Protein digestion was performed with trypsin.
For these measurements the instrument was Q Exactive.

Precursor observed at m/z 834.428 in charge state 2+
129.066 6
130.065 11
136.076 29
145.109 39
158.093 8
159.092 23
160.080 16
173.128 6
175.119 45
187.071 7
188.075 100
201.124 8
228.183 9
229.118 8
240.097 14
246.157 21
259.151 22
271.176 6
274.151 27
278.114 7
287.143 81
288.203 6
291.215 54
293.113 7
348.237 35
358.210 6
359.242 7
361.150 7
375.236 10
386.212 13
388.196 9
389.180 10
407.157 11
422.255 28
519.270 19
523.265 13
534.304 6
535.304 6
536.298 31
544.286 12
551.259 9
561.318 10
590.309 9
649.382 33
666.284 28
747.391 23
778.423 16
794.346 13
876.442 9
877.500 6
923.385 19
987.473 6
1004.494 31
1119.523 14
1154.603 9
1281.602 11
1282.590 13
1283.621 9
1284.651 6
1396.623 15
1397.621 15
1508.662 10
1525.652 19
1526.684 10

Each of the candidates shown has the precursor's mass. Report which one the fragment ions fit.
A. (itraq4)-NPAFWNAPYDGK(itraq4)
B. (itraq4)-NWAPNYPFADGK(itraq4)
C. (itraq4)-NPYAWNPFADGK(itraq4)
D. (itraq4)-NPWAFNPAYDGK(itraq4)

Option: C; peptide: (itraq4)-NPYAWNPFADGK(itraq4).

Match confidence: 99%
Peaks accounted for: 136.08 imm. Y, 145.11 tag ion, 159.09 imm. W, 259.15 b1, 291.22 y1, 348.24 y2, 519.27 b3, 534.30 y4, 590.31 b4, 778.42 y6, 987.47 b7